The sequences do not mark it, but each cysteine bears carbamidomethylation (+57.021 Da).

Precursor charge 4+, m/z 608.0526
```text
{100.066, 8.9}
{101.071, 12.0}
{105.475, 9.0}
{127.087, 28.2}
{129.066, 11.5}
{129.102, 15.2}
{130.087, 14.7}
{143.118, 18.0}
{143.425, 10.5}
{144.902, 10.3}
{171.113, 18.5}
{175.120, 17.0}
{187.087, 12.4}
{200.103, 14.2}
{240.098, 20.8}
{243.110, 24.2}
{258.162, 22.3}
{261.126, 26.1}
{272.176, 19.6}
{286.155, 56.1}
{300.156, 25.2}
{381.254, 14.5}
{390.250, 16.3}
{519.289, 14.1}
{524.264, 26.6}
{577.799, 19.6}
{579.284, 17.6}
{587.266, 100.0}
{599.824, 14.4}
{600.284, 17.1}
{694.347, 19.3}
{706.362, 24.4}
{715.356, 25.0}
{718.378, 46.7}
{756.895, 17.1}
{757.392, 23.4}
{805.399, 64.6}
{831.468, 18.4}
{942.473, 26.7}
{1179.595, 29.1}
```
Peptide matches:
1) VWIM(+15.99)QNETGISHDAIAQESKR (very strong, 99%)
Modifications: oxidation on M4; Molecular formula: C103H165N31O35S; Calculated mass: 2428.1805 Da; Explained intensity: 39%; Backbone bonds with an ion: 10 of 20; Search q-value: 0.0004; Protein: Zinc finger CCCH domain-containing protein 7A (ZC3H7A, Q8IWR0); Position in protein: 660-680
What each peak is:
mz,ion
101.071,imm(Q)
175.120,y1
258.162,a2
286.155,b2
300.156,internal-DAI
390.250,y3
519.289,y4
577.799,y10^2
706.362,y13^2
715.356,y19^3
718.378,y6
756.895,y14^2
757.392,y14^2+i
831.468,y7
942.473,y17^2

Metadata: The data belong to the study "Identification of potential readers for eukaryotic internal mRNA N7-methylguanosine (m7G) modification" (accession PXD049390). In terms of species, the sample is from Homo sapiens. The sample: strain: HepG2; material: cell lysate; extract: biotinylated RNA probe streptavidin pull-down; fraction: gel band 03. For digestion, trypsin was used. The instrument in this experiment was Orbitrap Fusion Lumos.